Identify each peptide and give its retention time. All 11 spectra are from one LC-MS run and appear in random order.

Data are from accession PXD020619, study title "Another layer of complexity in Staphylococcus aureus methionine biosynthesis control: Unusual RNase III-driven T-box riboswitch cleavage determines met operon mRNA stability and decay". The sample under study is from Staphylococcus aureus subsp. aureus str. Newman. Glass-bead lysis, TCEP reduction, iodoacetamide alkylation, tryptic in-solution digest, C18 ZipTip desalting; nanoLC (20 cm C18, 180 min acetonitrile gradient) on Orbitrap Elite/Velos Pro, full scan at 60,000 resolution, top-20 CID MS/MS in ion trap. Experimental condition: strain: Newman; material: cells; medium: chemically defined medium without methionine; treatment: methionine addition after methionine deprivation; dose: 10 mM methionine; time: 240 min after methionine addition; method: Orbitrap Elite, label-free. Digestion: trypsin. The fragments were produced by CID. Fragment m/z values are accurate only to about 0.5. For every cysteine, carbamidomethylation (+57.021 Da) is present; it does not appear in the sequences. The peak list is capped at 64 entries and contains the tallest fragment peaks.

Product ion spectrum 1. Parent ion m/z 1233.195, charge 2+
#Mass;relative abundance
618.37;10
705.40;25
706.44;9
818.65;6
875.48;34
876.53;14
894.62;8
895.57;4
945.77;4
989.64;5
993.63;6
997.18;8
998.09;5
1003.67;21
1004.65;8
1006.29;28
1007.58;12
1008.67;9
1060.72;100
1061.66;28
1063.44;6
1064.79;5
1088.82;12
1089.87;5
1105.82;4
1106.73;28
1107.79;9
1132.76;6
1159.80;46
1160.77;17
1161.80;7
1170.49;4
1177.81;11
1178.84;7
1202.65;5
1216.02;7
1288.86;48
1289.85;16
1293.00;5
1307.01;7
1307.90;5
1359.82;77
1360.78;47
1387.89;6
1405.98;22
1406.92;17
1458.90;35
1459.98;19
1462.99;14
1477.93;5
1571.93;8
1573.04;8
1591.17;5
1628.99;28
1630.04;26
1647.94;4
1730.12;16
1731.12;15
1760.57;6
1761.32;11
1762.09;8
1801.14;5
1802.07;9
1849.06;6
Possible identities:
- ILDLPLATGLVAEVGQGLSCIAVR 99%
Fragment assignments:
* 618.37 = y5
* 705.40 = y6
* 706.44 = y6 13C
* 818.65 = y7
* 875.48 = y8
* 876.53 = y8 13C
* 894.62 = b9
* 895.57 = b9 13C
* 989.64 = b10-H2O
* 997.18 = y20-H2O^2
* 1003.67 = y9
* 1004.65 = y9 13C
* 1006.29 = y20^2
* 1060.72 = y10
* 1061.66 = y10 13C
* 1088.82 = b11-H2O
* 1089.87 = b11-H2O 13C
* 1106.73 = b11
* 1107.79 = b11 13C
* 1159.80 = y11
* 1160.77 = y11 13C
* 1177.81 = b12
* 1178.84 = b12 13C
* 1288.86 = y12
* 1289.85 = y12 13C
* 1307.01 = b13
* 1307.90 = b13 13C
* 1359.82 = y13
* 1360.78 = y13 13C
* 1387.89 = b14-H2O
* 1405.98 = b14
* 1406.92 = b14 13C
* 1458.90 = y14
* 1459.98 = y14 13C
* 1462.99 = b15
* 1571.93 = y15
* 1591.17 = b16
* 1628.99 = y16
* 1647.94 = b17
* 1730.12 = y17
* 1731.12 = y17 13C
* 1801.14 = y18
RT: 151.7 min

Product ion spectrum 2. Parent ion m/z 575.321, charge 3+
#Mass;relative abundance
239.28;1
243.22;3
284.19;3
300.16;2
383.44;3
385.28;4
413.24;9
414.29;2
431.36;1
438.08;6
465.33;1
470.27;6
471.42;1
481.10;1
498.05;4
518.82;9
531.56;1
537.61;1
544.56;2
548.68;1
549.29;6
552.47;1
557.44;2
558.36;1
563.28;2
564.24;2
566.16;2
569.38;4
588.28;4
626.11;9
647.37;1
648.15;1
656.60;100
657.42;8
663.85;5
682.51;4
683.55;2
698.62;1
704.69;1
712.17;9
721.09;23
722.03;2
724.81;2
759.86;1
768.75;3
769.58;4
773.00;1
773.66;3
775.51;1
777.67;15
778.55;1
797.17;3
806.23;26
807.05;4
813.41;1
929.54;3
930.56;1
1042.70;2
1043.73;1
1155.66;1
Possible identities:
- LGLEPQQYILVSAHR 99%
Fragment assignments:
* 284.19 = b3
* 385.28 = a4
* 413.24 = b4
* 414.29 = b4 13C
* 470.27 = y4
* 471.42 = y4 13C
* 518.82 = y13^3
* 656.60 = y11^2
* 682.51 = y6
* 683.55 = y6 13C
* 712.17 = y12-H2O^2
* 721.09 = y12^2
* 777.67 = y13^2
* 797.17 = y14-H2O^2
* 806.23 = y14^2
* 929.54 = b8
* 930.56 = b8 13C
* 1042.70 = b9
* 1043.73 = b9 13C
* 1155.66 = b10
RT: 85.7 min

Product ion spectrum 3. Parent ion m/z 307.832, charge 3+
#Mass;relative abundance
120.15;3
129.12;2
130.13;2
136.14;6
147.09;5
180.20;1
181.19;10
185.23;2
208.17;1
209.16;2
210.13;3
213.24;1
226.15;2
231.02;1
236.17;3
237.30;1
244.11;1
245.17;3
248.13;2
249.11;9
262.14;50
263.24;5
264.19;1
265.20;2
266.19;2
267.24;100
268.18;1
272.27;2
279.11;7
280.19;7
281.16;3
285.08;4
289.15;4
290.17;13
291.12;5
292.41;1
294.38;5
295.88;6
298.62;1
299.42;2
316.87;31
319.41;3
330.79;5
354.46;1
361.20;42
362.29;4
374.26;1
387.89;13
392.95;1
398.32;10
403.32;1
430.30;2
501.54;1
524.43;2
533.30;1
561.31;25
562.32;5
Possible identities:
- FHLYVDK 99%
Fragment assignments:
* 129.12 = y1-H2O
* 136.14 = immonium Y
* 147.09 = y1
* 181.19 = y3^2
* 262.14 = y2
* 285.08 = b2
* 319.41 = y5^2
* 330.79 = b5^2
* 361.20 = y3
* 362.29 = y3 13C
* 387.89 = y6^2
* 398.32 = b3
* 561.31 = b4
* 562.32 = b4 13C
RT: 38.3 min

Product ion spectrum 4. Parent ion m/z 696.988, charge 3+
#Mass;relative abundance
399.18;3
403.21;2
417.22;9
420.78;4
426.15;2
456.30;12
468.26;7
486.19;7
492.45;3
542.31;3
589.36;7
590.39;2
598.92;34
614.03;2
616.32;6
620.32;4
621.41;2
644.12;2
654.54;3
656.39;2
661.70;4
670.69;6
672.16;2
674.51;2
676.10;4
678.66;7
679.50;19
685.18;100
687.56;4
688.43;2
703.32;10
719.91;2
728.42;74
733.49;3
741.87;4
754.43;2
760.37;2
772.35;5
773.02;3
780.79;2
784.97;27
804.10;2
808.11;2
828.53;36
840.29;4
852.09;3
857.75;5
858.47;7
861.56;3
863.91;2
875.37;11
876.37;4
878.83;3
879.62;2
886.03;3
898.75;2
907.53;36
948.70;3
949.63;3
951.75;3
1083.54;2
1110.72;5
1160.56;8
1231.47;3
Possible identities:
- QFGTSISGDLGDAHNWNNR 99%
Fragment assignments:
* 403.21 = y3
* 417.22 = b4-NH3
* 456.30 = y7^2
* 542.31 = y9^2
* 589.36 = y4
* 590.39 = y4 13C
* 598.92 = y10^2
* 656.39 = y11^2
* 685.18 = y12^2 or y5-H2O
* 703.32 = y5
* 728.42 = y13^2
* 760.37 = b8-H2O
* 784.97 = y14^2
* 828.53 = y15^2
* 840.29 = y6
* 875.37 = b9-H2O
* 907.53 = y17^2
* 1083.54 = y9
* 1160.56 = b12-H2O
RT: 72.9 min

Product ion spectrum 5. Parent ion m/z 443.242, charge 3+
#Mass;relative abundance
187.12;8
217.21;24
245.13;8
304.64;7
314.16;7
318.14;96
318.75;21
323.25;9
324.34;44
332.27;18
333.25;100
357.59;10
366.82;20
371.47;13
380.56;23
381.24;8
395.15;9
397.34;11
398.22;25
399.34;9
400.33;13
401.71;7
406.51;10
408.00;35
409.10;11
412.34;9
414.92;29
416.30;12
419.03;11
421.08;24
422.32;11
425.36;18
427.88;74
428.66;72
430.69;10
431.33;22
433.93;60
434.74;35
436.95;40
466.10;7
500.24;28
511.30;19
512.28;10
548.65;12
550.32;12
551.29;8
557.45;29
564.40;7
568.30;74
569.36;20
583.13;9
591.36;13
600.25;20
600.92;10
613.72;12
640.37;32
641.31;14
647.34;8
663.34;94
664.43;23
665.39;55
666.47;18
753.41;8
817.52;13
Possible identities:
- TLREYPGLNHK 99%
Fragment assignments:
* 187.12 = a2
* 332.27 = b5^2
* 333.25 = y6^2
* 398.22 = y3
* 399.34 = y3 13C
* 400.33 = b7-H2O^2
* 414.92 = y7^2
* 466.10 = b8^2
* 500.24 = b4
* 511.30 = y4
* 557.45 = y9^2
* 568.30 = y5
* 569.36 = y5 13C
* 591.36 = b10^2
* 647.34 = y6-H2O
* 663.34 = b5
* 664.43 = b5 13C
* 665.39 = y6
* 666.47 = y6 13C
* 817.52 = b7
RT: 17.0 min

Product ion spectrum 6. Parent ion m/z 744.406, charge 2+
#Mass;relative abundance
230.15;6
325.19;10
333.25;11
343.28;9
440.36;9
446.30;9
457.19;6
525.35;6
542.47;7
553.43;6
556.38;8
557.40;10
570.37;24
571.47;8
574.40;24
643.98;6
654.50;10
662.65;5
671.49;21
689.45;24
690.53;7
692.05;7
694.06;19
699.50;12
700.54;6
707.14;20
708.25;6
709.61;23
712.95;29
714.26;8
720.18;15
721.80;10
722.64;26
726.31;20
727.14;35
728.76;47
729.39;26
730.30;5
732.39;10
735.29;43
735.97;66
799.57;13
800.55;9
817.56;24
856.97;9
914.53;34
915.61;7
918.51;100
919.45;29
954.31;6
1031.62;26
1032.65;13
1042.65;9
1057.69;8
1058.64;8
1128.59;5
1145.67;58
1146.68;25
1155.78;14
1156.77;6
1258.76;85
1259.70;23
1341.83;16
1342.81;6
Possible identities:
- TKLNLTQDQLGEK 99%
Fragment assignments:
* 230.15 = b2
* 333.25 = y3
* 343.28 = b3
* 440.36 = b4-NH3
* 446.30 = y4
* 542.47 = a5
* 553.43 = b5-NH3
* 556.38 = y5-H2O
* 557.40 = y5-NH3
* 570.37 = b5
* 571.47 = b5 13C
* 574.40 = y5
* 654.50 = b6-NH3
* 671.49 = b6
* 689.45 = y6
* 690.53 = y6 13C
* 694.06 = y12^2
* 735.29 = parent-H2O^2
* 799.57 = b7
* 817.56 = y7
* 914.53 = b8
* 915.61 = b8 13C
* 918.51 = y8
* 919.45 = y8 13C
* 1031.62 = y9
* 1032.65 = y9 13C
* 1042.65 = b9
* 1128.59 = y10-NH3
* 1145.67 = y10
* 1146.68 = y10 13C
* 1155.78 = b10
* 1156.77 = b10 13C
* 1258.76 = y11
* 1259.70 = y11 13C
* 1341.83 = b12
* 1342.81 = b12 13C
RT: 37.4 min

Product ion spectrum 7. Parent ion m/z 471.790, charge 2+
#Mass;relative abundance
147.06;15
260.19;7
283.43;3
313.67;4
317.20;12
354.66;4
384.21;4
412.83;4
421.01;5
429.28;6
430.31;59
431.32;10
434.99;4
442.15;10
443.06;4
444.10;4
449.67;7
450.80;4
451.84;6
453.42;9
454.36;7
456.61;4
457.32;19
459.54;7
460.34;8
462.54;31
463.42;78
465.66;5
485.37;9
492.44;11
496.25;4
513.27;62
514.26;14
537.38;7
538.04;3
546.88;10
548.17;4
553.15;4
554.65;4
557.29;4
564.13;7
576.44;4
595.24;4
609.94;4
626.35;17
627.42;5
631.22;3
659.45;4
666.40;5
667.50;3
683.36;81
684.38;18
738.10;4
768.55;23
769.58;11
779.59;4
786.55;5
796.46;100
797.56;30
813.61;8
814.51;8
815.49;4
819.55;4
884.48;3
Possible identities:
- RLNELGIK 99%
Fragment assignments:
* 147.06 = y1
* 260.19 = y2
* 317.20 = y3
* 384.21 = b3
* 430.31 = y4
* 431.32 = y4 13C
* 462.54 = parent-H2O^2
* 496.25 = b4-NH3
* 513.27 = b4
* 514.26 = b4 13C
* 626.35 = b5
* 627.42 = b5 13C
* 666.40 = b6-NH3
* 683.36 = b6
* 684.38 = b6 13C
* 786.55 = y7
* 796.46 = b7
* 797.56 = b7 13C
RT: 24.8 min

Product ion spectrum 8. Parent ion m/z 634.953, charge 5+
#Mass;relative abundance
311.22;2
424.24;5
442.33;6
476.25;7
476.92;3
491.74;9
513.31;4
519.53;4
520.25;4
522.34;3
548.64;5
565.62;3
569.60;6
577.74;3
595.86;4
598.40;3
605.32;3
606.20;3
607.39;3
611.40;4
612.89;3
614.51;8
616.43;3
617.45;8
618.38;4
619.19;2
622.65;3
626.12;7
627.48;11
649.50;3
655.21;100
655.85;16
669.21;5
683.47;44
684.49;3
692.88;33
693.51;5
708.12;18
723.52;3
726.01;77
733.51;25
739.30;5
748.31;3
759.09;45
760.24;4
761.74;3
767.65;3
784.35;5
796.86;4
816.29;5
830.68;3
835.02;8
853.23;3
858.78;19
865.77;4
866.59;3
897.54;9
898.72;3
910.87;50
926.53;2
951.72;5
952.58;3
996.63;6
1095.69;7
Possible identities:
- AGITVGVADIVVLPDKQQILDEHEKLVDR 99%
Fragment assignments:
* 442.33 = b5
* 598.40 = b7
* 627.48 = y10^2
* 655.21 = y16^3
* 692.88 = y17^3
* 726.01 = y18^3
* 759.09 = y19^3
* 858.78 = y22^3
* 897.54 = b10
* 898.72 = b10 13C
* 910.87 = y24^3
* 996.63 = b11
* 1095.69 = b12
RT: 109.5 min

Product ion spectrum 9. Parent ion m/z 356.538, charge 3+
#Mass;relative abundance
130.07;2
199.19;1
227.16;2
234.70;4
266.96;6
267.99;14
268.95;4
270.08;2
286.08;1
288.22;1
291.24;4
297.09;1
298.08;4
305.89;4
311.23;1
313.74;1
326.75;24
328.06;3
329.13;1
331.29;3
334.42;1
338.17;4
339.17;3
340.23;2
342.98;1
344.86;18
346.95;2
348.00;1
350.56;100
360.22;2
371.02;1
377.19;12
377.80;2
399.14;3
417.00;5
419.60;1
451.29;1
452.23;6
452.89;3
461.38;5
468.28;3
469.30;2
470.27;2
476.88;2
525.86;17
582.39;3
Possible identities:
- QWTAIHLAK 99%
Fragment assignments:
* 234.70 = y4^2
* 291.24 = y5^2
* 298.08 = b2-NH3
* 326.75 = y6^2
* 331.29 = y3
* 350.56 = parent-H2O^3
* 377.19 = y7^2
* 399.14 = b3-NH3
* 468.28 = y4
RT: 39.9 min

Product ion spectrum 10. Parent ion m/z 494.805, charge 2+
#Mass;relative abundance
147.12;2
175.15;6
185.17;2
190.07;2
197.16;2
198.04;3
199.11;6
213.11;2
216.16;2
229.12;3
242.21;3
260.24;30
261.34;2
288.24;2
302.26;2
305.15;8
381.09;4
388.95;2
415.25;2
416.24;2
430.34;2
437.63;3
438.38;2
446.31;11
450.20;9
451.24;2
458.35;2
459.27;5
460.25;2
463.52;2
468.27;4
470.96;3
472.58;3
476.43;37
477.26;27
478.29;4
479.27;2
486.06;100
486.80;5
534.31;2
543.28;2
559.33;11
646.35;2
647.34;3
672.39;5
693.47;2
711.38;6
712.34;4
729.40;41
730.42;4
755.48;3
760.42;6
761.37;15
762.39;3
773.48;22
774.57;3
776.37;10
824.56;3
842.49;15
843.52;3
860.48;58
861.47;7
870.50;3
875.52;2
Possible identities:
- KSTIIGEIK 99%
Fragment assignments:
* 147.12 = y1
* 198.04 = b2-H2O
* 199.11 = b2-NH3
* 216.16 = b2
* 242.21 = y2-H2O
* 260.24 = y2
* 446.31 = y4
* 486.06 = parent-H2O^2
* 543.28 = b5
* 559.33 = y5
* 672.39 = y6
* 711.38 = b7-H2O
* 729.40 = b7
* 730.42 = b7 13C
* 755.48 = y7-H2O
* 773.48 = y7
* 774.57 = y7 13C
* 824.56 = b8-H2O
* 842.49 = b8
* 860.48 = y8
* 861.47 = y8 13C
RT: 25.7 min

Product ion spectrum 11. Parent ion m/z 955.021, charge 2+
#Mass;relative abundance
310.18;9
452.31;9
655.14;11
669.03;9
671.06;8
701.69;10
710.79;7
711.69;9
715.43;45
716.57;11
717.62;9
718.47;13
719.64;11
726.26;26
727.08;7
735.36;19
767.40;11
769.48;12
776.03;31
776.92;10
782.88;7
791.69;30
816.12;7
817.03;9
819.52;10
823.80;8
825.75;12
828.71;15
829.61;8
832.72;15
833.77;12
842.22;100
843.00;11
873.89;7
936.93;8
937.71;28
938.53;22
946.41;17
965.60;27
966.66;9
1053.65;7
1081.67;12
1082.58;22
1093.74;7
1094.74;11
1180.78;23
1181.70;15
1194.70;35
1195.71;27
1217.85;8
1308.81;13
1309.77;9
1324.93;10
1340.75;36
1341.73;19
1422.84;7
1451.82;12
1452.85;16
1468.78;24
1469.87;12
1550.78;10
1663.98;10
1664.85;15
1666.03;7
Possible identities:
- IITIQCSQHINNQLVK 99%
Fragment assignments:
* 310.18 = b3-H2O
* 655.14 = b11^2
* 671.06 = y11^2
* 715.43 = y6
* 716.57 = y6 13C
* 776.03 = b13^2
* 791.69 = y13^2
* 842.22 = y14^2
* 946.41 = parent-H2O^2
* 965.60 = y8
* 966.66 = y8 13C
* 1053.65 = a9
* 1081.67 = b9
* 1093.74 = y9
* 1180.78 = y10
* 1181.70 = y10 13C
* 1194.70 = b10
* 1195.71 = b10 13C
* 1308.81 = b11
* 1309.77 = b11 13C
* 1340.75 = y11
* 1341.73 = y11 13C
* 1422.84 = b12
* 1451.82 = y12-NH3
* 1468.78 = y12
* 1469.87 = y12 13C
* 1550.78 = b13
* 1663.98 = b14
RT: 56.3 min